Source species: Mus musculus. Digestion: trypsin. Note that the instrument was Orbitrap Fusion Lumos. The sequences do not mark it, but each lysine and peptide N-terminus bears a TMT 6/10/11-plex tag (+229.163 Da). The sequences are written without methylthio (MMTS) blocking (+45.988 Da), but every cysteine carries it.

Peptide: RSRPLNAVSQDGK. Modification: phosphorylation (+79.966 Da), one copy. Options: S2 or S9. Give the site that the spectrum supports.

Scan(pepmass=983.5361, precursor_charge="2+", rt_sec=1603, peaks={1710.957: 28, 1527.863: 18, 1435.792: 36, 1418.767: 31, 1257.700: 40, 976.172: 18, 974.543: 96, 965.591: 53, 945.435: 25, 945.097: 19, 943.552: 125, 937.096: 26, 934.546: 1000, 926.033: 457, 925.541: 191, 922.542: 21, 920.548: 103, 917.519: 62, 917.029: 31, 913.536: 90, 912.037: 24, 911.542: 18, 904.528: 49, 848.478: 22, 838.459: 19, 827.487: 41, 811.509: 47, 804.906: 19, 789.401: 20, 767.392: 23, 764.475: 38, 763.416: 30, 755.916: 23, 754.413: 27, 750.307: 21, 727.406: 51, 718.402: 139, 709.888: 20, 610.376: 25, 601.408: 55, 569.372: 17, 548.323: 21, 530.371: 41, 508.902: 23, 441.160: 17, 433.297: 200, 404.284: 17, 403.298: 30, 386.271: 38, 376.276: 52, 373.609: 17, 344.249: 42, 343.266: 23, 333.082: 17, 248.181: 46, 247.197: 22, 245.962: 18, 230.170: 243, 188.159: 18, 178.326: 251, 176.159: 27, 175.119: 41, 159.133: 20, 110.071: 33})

The evidence from y5 at 763.416 and y10 at 1257.700 fits S2 and not S9. The site is S2: RS(+79.97)RPLNAVSQDGK.

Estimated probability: 99%
Identified fragments:
- 376.28: y1 +K
- 433.30: y2 +G
- 548.32: y3 +D
- 763.42: y5 +SQ
- 1257.70: y10
- 386.27: b1 +R
- 767.39: b11 2+
- 789.40: b4-NH3
- 1435.79: b11-H3PO4
- 718.40: b11-H3PO4 2+
- 934.55: p-H3PO4 2+
- 230.17: intact tag